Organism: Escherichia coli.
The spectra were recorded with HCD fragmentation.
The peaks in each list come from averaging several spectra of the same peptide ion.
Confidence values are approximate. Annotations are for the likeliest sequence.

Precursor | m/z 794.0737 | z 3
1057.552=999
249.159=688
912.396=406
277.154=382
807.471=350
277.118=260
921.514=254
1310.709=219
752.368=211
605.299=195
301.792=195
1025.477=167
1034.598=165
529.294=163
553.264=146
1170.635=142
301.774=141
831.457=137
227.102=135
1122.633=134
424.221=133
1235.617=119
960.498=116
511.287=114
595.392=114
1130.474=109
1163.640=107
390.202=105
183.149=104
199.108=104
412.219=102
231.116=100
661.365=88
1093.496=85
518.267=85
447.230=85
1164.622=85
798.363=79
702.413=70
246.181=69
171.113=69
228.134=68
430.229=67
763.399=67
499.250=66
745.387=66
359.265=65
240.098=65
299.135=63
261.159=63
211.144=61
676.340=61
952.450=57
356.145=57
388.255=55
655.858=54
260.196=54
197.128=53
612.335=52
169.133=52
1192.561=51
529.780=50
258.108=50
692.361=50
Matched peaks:
* 260.20 = y2 +IK
* 388.26 = y3 +Q
* 702.41 = y6 +NSL
* 831.46 = y7 +E
* 960.50 = y8 +E
* 1057.55 = y9 +P
* 1170.64 = y10 +L
* 430.23 = b5
* 529.29 = b6 +V
* 692.36 = b7 +Y
* 763.40 = b8 +A
* 299.14 = b4-H2O
* 412.22 = b5-H2O
* 511.29 = b6-H2O
* 745.39 = b8-H2O
* 1093.50 = b11-H2O
* 1192.56 = b12-H2O
* 356.15 = PEE internal
Sequences that fit:
* TGGTLVYATC(+57.02)SVLPEENSLQIK (prob. 99%)
Chemical formula: C103H170N26O36S
Calculated monoisotopic mass: 2379.1992 Da
Explained intensity: 28%
Protein match: Ribosomal RNA small subunit methyltransferase B (rsmB, P36929)
Location: 366-387
Species: Escherichia coli